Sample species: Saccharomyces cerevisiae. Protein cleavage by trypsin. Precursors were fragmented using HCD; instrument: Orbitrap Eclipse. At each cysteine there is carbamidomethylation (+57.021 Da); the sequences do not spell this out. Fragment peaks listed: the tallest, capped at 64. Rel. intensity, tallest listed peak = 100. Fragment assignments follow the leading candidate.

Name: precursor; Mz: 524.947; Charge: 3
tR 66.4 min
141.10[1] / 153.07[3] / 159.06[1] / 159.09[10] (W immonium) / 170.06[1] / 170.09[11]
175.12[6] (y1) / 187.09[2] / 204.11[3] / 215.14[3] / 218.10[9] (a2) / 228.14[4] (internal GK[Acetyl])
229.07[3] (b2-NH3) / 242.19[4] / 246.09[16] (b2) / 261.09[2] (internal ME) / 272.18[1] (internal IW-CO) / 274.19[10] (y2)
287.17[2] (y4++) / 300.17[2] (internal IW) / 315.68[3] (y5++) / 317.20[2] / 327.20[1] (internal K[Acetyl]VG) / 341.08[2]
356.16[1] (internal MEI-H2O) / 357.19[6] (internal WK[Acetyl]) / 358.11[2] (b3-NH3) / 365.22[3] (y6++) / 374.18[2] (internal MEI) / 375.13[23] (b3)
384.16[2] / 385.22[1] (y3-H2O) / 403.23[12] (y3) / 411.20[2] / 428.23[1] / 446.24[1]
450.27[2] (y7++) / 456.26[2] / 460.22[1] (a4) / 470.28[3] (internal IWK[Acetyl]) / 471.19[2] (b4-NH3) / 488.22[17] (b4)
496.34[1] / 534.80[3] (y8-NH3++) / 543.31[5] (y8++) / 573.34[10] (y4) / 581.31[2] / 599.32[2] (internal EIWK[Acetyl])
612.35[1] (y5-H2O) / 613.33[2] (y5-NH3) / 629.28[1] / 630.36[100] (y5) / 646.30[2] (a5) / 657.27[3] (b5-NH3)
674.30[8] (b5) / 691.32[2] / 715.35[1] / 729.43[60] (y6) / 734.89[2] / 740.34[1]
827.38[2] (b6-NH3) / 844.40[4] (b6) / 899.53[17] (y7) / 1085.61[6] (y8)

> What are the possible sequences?
NMEIWK[Acetyl]VGK[Acetyl]EVR (90%)

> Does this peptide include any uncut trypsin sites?
The peptide contains none.